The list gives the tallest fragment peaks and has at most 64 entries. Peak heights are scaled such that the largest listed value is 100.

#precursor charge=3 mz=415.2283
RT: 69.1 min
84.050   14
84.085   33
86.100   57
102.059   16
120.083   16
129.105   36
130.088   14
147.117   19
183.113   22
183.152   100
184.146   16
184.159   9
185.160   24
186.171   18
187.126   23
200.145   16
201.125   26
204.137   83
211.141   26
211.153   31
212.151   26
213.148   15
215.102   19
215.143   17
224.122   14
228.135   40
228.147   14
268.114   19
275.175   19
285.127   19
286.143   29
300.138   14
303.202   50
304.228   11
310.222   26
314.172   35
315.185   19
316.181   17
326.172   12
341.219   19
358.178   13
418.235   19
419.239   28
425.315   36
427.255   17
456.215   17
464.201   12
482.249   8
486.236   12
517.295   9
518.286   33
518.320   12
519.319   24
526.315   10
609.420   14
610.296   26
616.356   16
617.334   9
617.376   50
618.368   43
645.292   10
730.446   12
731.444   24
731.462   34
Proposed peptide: LNIITGENNAGK, probability 0.90
PTMs: none
Formula: C52H90N16O19
Mass error: +5.0 ppm
Precursor neutral mass: 1242.663 Da
Order taken from the database: L1-N2, I4-N9, G11-K12
Matched peaks:
130.088  y1-NH3+
204.137  y2+
228.135  b2+
275.175  y3+
341.219  b3+
486.236  y5-NH3+

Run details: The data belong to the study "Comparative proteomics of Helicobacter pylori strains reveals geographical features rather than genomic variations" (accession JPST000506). Experimental condition: organism: Helicobacter pylori. The proteins were cleaved with trypsin.